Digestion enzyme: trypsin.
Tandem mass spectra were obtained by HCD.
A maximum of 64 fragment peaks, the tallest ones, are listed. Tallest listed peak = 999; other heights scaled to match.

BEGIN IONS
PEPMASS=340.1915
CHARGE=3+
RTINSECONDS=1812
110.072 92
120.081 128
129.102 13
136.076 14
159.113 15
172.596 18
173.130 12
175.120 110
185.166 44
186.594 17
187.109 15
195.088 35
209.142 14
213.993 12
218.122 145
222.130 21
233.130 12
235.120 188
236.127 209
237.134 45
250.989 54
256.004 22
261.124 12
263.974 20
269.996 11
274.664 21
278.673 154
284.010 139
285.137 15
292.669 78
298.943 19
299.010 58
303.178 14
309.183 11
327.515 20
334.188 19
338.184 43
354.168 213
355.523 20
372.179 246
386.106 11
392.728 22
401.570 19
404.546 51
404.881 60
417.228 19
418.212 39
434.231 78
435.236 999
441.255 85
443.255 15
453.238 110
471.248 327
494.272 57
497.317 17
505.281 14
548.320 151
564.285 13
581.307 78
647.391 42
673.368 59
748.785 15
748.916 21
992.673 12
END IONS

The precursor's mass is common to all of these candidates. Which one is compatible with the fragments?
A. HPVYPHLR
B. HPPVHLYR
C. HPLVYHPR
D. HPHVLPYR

D - HPHVLPYR.

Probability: 0.99
Marked peaks:
* 110.072 = immonium H
* 136.076 = immonium Y
* 175.120 = y1
* 186.594 = b3 2+
* 209.142 = HV-CO internal
* 218.122 = y3 2+
* 233.130 = PY-CO internal
* 235.120 = b2
* 236.127 = b4 2+
* 237.134 = HV internal
* 261.124 = PY internal
* 274.664 = y4 2+
* 292.669 = b5 2+
* 334.188 = prec-H2O 3+
* 338.184 = y2
* 354.168 = b3-H2O
* 372.179 = b3
* 392.728 = y6 2+
* 417.228 = y3-H2O
* 418.212 = y3-NH3
* 435.236 = y3
* 441.255 = y7 2+
* 443.255 = a4
* 453.238 = b4-H2O
* 471.248 = b4
* 548.320 = y4
* 647.391 = y5